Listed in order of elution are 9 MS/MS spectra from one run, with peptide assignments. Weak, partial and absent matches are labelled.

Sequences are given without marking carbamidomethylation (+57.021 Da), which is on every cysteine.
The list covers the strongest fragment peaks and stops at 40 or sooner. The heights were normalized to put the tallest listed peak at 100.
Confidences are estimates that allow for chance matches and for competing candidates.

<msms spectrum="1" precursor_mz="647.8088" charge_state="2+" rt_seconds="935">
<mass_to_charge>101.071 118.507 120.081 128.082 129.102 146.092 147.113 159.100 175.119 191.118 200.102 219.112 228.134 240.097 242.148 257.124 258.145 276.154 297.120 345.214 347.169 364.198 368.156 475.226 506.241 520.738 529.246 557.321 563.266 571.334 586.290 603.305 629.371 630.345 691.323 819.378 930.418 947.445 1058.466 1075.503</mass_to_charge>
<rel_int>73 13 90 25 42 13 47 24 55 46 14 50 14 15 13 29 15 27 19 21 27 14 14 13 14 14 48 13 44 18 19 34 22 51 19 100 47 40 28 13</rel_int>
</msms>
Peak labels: y1 at 147.113, y2 at 276.154, y4 at 506.241, y5 at 563.266, y6 at 691.323, y8 at 819.378, y9 at 947.445, y10 at 1075.503, b2 at 219.112, b3 at 347.169, b4 at 475.226, y1-H2O at 129.102, y2-H2O at 258.145, y9-NH3 at 930.418, y10-NH3 at 1058.466, y10-H2O 2+ at 529.246, a2 at 191.118, internal AQ at 200.102, internal QQ at 257.124, Imm-Q at 101.071, Imm-F at 120.081
Top hit: FAQQGAQGTEEK via the M+1 peak [99%]
Modifications: none
Calculated mass: 1292.5997 Da
Residues whose order the peaks leave open: F1-A2, G5-A6, T9-E10

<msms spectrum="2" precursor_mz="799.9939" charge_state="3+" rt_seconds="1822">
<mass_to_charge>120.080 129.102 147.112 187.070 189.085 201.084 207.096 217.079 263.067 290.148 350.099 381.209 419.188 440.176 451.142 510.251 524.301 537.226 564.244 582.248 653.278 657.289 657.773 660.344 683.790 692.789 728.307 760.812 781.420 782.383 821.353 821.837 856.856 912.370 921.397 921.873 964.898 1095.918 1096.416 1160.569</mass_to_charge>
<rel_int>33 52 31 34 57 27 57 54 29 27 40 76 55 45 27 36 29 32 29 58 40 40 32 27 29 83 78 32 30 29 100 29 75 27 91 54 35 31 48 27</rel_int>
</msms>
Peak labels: y2 at 207.096, b12 2+ at 564.244, b14 2+ at 657.289, b15 2+ at 692.789, b16 2+ at 728.307, b18 2+ at 821.353, b19 2+ at 856.856, b20 2+ at 921.397, b21 2+ at 964.898, b23 2+ at 1095.918, y2-H2O at 189.085, y4-H2O at 451.142, b15-H2O 2+ at 683.790, b20-H2O 2+ at 912.370, internal DA at 187.070, internal EA at 201.084, internal ES at 217.079, internal M[+15.9949]D at 263.067, internal SM[+15.9949]D at 350.099, b23 2+ isotope at 1096.416
Top hit: GKKGDGPDDAGEGEAAGEAESM[+15.9949]DTS via the M+1 peak [90%]
Modifications: oxidation on M22
Calculated mass: 2395.9558 Da
Residues whose order the peaks leave open: G1-E12, G13-E14, G17-E18, M22-D23, T24-S25

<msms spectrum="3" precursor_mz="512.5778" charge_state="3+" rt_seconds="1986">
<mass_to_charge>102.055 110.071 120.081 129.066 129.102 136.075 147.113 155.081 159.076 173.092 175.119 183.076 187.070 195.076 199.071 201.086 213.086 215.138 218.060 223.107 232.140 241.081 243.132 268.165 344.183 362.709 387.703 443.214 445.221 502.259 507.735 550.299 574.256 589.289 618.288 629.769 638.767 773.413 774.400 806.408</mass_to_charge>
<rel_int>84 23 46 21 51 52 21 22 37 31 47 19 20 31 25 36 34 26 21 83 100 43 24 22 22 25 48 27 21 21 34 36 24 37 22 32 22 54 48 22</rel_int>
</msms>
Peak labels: y1 at 175.119, y2 at 232.140, y5 at 589.289, y7 at 774.400, y7 2+ at 387.703, y11 2+ at 618.288, b2 at 187.070, a2 at 159.076, Imm-E at 102.055
Top hit: DAIEAM[+15.9949]NGKELDGR via the M+1 peak [75%]

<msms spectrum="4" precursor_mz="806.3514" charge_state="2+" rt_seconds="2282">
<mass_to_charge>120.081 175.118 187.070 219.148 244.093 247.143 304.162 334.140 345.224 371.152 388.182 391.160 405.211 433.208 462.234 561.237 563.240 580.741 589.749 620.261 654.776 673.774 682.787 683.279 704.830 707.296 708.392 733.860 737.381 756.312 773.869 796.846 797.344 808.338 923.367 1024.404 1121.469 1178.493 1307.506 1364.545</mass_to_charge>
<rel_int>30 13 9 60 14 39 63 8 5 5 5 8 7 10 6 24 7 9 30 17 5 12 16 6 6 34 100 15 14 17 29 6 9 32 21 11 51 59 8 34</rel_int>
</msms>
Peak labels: y1 at 175.118, y5 at 563.240, y6 at 620.261, y7 at 707.296, y8 at 808.338, y9 at 923.367, y10 at 1024.404, y11 at 1121.469, y11 2+ at 561.237, y12 at 1178.493, y12 2+ at 589.749, y14 at 1364.545, y14 2+ at 682.787, y15 2+ at 756.312, b2 at 247.143, b3 at 304.162, b4 at 433.208, y12-H2O 2+ at 580.741, y14-H2O 2+ at 673.774, a2 at 219.148, a4 at 405.211, parent-H2O 2+ at 796.846, parent-NH3 2+ at 797.344, internal GE at 187.070, internal GEG at 244.093, internal FGE at 334.140, internal GPTD at 371.152, internal FGEG at 391.160, Imm-F at 120.081
Top hit: VFGEGPTDTSGGSDER via the M+1 peak [99%]
Modifications: none
Calculated mass: 1609.6856 Da
Residues whose order the peaks leave open: G12-E15

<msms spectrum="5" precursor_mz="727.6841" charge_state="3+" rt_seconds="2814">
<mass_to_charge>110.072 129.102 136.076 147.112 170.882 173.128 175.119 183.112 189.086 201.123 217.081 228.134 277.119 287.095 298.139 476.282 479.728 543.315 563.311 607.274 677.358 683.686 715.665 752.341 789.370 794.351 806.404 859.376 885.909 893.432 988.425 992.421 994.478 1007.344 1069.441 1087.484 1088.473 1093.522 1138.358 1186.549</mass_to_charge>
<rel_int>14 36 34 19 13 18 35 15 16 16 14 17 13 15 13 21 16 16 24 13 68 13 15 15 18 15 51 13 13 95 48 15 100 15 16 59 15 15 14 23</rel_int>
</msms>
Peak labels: y1 at 175.119, y4 at 476.282, y5 at 563.311, y6 at 677.358, y7 at 806.404, y8 at 893.432, y9 at 994.478, b3 at 287.095, b8 at 859.376, b9 at 988.425, b10 at 1087.484, b11 at 1186.549, b14 2+ at 752.341, y7-NH3 at 789.370, internal VT-CO at 173.128, internal VT-H2O at 183.112, internal TS at 189.086, internal VT at 201.123, internal SE at 217.081, internal NL at 228.134
Top hit: GDNLDEKSEVVTSENSSTIR via the M+1 peak [99%]
Modifications: none
Calculated mass: 2179.0240 Da
Residues whose order the peaks leave open: G1-N3, L4-S8, S17-I19

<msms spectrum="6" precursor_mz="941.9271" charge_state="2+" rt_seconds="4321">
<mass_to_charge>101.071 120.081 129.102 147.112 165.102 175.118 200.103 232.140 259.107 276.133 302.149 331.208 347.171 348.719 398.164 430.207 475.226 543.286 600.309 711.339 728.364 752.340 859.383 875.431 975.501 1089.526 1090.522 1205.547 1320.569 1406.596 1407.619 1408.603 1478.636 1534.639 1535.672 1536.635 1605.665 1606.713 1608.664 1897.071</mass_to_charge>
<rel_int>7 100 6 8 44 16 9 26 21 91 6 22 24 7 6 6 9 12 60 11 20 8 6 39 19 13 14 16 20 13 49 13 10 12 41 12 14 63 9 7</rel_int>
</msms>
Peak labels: y1 at 175.118, y2 at 232.140, y3 at 331.208, y5 at 543.286, y6 at 600.309, y7 at 728.364, y8 at 875.431, y10 at 1089.526, y13 at 1406.596, b2 at 276.133, b3 at 347.171, b5 at 475.226, y7-NH3 at 711.339, b2-NH3 at 259.107, internal QA at 200.103, internal QGPD at 398.164, internal FQGP at 430.207, Imm-Q at 101.071, Imm-F at 120.081, y10 isotope at 1090.522
Top hit: FQAGASDDDVFQGPDVGR via the M+2 peak [95%]
Modifications: none
Calculated mass: 1879.8337 Da
Residues whose order the peaks leave open: F1-Q2, G4-A5, S6-D8, D9-V10, P14-D15

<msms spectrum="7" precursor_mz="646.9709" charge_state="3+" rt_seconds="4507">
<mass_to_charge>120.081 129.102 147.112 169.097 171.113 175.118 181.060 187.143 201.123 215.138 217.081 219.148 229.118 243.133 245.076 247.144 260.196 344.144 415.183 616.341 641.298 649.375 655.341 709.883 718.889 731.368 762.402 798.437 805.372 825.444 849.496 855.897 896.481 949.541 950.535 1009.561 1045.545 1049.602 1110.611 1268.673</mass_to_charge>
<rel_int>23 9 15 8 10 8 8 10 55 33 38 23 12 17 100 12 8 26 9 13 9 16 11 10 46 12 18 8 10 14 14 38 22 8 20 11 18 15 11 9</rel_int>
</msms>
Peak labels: y1 at 175.118, y5 at 616.341, y6 at 731.368, y13 2+ at 805.372, y14 2+ at 855.897, b2 at 229.118, a2 at 201.123, parent-NH3 3+ at 641.298
Top hit: DITNDEKQELDEALQR plus a sodium ion in place of a proton (+21.982 Da), site not determined [40%]

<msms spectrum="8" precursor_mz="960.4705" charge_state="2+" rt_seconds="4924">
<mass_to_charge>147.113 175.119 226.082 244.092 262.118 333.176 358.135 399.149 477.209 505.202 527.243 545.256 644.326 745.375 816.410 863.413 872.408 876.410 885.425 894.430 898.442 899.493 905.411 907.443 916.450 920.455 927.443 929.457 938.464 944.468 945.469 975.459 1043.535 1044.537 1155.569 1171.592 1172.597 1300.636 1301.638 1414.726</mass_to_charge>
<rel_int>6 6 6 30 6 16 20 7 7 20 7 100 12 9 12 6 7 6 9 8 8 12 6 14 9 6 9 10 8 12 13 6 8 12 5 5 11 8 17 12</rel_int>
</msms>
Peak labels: y1 at 147.113, y3 at 333.176, y5 at 545.256, y6 at 644.326, y7 at 745.375, y8 at 816.410, y9 at 944.468, y10 at 1043.535, y11 at 1171.592, y12 at 1300.636, b2 at 244.092, b3 at 358.135, b4 at 505.202, y5-H2O at 527.243, y9-NH3 at 927.443, b2-H2O at 226.082, a4 at 477.209, internal NF at 262.118, internal PDGE at 399.149, y9 isotope at 945.469, y10 isotope at 1044.537, y11 isotope at 1172.597, y12 isotope at 1301.638
Top hit: NENFLEQVQATVPDGEK via the M+2 peak [99%]
Modifications: none
Calculated mass: 1916.9116 Da
Residues whose order the peaks leave open: N1-E2, P13-D14, G15-E16

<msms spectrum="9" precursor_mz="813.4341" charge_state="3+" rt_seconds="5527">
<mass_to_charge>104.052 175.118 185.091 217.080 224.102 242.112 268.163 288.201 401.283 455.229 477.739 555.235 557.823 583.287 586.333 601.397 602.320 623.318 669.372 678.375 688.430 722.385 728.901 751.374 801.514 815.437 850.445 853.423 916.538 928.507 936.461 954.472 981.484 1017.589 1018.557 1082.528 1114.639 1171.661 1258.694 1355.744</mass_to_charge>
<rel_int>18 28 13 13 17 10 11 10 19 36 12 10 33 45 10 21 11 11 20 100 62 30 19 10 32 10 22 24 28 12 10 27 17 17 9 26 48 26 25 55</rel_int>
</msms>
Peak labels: y1 at 175.118, y2 at 288.201, y3 at 401.283, y5 at 601.397, y6 at 688.430, y7 at 801.514, y8 at 916.538, y9 at 1017.589, y10 at 1114.639, y10 2+ at 557.823, y11 at 1171.661, y11 2+ at 586.333, y12 at 1258.694, y13 at 1355.744, y13 2+ at 678.375, y14 2+ at 728.901, b6 at 583.287, b8 at 751.374, b9 at 850.445, b10 at 981.484, b11 at 1082.528, y13-H2O 2+ at 669.372, internal PS at 185.091, internal TD at 217.080, internal PSG-H2O at 224.102, internal PSG at 242.112, internal PAV at 268.163, internal PPLM[+15.9949] at 455.229, internal PSGPTD at 555.235, internal PPLM[+15.9949]PA at 623.318, Imm-M at 104.052
Top hit: GAPPLM[+15.9949]PAVMTPSGPTDLSTVLLR via the M+1 peak [70%]; alternatively GAP[+15.9949]PLMPAVMTPSGPTDLSTVLLR via the M+1 peak [25%]
The site of the modification is ambiguous.

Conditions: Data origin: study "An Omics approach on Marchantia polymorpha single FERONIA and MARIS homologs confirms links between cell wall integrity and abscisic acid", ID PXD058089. The analysed material came from Marchantia polymorpha. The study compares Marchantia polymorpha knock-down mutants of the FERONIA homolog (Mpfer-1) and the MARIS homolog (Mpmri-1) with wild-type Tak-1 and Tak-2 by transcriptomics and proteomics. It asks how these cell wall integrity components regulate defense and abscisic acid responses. Conditions of this sample: run type: fraction series; material: thallus with rhizoids; pooled conditions: Tak-1, Tak-2, Mpfer-1, Mpmri-1; extract: strong cation exchange fractionation; fraction: SCX fraction 5. The digesting enzyme was trypsin. Peptides were fragmented with HCD and the spectra were recorded on Q Exactive Plus.